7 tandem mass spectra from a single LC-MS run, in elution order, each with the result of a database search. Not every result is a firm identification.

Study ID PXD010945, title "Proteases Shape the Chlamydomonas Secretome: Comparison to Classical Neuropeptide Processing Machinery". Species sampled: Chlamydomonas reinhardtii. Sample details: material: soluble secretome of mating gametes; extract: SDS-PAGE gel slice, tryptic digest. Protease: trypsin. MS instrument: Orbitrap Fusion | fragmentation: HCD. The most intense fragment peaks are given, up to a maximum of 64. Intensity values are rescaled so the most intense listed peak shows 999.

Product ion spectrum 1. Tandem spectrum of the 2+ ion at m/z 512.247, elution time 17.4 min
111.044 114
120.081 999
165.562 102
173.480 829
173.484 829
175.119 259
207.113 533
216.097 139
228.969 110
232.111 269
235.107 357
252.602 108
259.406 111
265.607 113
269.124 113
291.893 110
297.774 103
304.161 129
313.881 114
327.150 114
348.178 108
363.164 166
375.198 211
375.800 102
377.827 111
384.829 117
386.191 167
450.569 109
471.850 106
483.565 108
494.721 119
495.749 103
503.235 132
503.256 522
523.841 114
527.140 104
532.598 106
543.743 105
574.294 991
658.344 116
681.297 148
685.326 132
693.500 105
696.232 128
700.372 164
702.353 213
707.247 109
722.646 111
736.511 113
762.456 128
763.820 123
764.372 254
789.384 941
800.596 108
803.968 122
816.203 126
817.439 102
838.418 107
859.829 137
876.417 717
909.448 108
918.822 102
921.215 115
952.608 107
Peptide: FSSQAQAER (99%)
Elemental formula: C42H66N14O16
Fragment ions: 175.119 = y1, 304.161 = y2, 375.198 = y3, 503.256 = y4, 574.294 = y5, 702.353 = y6, 789.384 = y7, 876.417 = y8, 235.107 = b2, 685.326 = y6-NH3, 386.191 = y7-H2O(2+), 207.113 = a2, 503.235 = parent-H2O(2+), 216.097 = internal-SQ, 120.081 = immonium F

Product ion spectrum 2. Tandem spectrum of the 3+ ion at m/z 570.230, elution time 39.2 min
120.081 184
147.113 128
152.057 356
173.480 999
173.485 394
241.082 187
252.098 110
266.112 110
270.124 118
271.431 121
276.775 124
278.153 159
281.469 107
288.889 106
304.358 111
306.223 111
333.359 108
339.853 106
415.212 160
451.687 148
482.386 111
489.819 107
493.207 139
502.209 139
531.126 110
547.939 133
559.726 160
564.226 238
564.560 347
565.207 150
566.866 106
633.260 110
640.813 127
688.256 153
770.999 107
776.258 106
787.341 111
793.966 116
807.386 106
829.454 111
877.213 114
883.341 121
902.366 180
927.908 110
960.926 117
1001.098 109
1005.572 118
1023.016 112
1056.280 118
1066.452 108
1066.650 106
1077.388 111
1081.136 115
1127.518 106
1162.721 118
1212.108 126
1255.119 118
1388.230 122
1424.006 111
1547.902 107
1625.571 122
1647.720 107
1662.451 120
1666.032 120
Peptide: QGEEFDTDNEEHMK (99%)
Elemental formula: C69H101N19O30S
Fragment ions: 147.113 = y1, 278.153 = y2, 415.212 = y3, 787.341 = y6, 902.366 = y7, 451.687 = y7(2+), 502.209 = y8(2+), 559.726 = y9(2+), 633.260 = y10(2+), 493.207 = y8-H2O(2+), 688.256 = b6-H2O, 564.226 = parent-H2O(3+), 564.560 = parent-NH3(3+), 120.081 = immonium F

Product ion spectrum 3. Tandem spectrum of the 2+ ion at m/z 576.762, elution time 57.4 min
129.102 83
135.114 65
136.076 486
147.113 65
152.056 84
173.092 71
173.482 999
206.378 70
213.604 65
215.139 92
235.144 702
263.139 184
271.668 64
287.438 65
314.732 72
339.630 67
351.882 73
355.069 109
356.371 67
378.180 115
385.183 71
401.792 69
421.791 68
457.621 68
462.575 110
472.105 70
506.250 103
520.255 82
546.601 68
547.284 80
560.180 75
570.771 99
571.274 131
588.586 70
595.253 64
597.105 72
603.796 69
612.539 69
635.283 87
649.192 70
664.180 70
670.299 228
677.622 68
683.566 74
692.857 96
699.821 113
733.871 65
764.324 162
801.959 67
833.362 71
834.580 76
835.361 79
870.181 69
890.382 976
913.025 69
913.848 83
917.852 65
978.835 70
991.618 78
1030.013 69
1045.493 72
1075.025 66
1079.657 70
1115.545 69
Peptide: YVGYSTC[+57.0215]FR (90%)
Elemental formula: C52H73N13O15S
Fragment ions: 670.299 = y5, 833.362 = y6, 890.382 = y7, 263.139 = b2, 235.144 = a2, 136.076 = immonium Y

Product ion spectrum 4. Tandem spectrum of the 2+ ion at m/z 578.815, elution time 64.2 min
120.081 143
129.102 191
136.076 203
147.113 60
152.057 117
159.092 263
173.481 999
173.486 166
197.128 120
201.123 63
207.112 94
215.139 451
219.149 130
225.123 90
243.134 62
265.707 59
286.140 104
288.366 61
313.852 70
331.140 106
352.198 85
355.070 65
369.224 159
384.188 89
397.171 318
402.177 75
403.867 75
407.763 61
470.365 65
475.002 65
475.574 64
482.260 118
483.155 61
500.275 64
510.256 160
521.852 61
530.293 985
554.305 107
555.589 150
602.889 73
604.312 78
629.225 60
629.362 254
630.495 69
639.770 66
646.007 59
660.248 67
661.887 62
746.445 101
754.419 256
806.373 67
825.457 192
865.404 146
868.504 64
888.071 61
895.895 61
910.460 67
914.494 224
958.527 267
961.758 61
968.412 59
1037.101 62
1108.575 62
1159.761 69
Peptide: ELGDLVPSQAK (90%)
Elemental formula: C50H85N13O18
Fragment ions: 147.113 = y1, 530.293 = y5, 629.362 = y6, 914.494 = y9, 243.134 = b2, 129.102 = y1-H2O, 201.123 = y2-NH3, 225.123 = b2-H2O, 397.171 = b4-H2O, 510.256 = b5-H2O, 215.139 = a2, 286.140 = internal-LGD, 384.188 = internal-PSQA

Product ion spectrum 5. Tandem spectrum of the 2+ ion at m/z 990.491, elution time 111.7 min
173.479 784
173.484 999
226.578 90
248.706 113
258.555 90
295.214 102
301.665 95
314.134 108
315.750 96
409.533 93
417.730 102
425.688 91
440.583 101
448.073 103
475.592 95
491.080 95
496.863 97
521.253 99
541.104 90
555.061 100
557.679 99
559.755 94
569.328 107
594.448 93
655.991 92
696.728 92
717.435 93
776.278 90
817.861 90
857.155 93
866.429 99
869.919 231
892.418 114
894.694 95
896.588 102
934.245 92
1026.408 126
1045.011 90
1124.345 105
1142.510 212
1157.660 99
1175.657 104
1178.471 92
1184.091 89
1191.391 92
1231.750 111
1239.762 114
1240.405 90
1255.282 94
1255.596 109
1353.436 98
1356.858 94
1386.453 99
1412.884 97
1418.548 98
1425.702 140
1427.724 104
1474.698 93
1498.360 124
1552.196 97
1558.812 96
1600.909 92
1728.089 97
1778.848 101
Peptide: LGAPDTGLISYAEMLDTGR (90%)
Elemental formula: C85H138N22O30S
Fragment ions: 892.418 = y8, 1142.510 = y10, 1255.596 = y11, 1425.702 = y13, 869.919 = y16(2+)

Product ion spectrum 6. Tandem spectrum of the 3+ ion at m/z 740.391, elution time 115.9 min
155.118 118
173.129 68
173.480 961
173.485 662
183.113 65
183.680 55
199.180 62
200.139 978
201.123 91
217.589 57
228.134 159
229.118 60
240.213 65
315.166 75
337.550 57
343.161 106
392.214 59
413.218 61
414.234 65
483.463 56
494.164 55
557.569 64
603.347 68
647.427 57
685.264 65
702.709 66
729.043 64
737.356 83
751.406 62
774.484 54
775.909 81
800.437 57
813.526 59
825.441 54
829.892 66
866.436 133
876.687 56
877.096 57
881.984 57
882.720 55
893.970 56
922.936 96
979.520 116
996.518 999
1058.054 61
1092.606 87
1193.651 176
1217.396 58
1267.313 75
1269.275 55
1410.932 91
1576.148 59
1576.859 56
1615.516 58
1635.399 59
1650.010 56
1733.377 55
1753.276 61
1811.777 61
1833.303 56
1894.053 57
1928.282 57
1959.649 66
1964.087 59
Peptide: NIGGDLVEEVTLIDNFTNKK (90%)
Elemental formula: C97H159N25O34
Fragment ions: 751.406 = y6, 866.436 = y7, 979.520 = y8, 1092.606 = y9, 1193.651 = y10, 775.909 = y13(2+), 825.441 = y14(2+), 881.984 = y15(2+), 996.518 = y18(2+), 228.134 = b2, 200.139 = a2, 343.161 = internal-IDN

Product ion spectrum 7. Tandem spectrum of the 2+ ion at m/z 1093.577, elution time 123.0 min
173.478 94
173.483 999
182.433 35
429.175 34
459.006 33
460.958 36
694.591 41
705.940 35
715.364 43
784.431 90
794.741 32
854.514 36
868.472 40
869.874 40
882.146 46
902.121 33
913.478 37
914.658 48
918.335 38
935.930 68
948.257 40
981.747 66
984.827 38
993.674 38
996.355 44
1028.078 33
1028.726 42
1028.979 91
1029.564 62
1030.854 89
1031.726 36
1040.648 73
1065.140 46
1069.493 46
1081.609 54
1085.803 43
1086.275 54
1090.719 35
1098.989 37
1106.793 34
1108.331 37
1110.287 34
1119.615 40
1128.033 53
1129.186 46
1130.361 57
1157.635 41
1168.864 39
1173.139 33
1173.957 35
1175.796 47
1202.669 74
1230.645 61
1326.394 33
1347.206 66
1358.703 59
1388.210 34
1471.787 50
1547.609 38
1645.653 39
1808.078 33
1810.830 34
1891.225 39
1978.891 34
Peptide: SGATGLDILQGFLEPEAAVAAR (60%)
Fragment ions: 784.431 = y8, 913.478 = y9, 1230.645 = y12, 1358.703 = y13, 1471.787 = y14, 715.364 = b8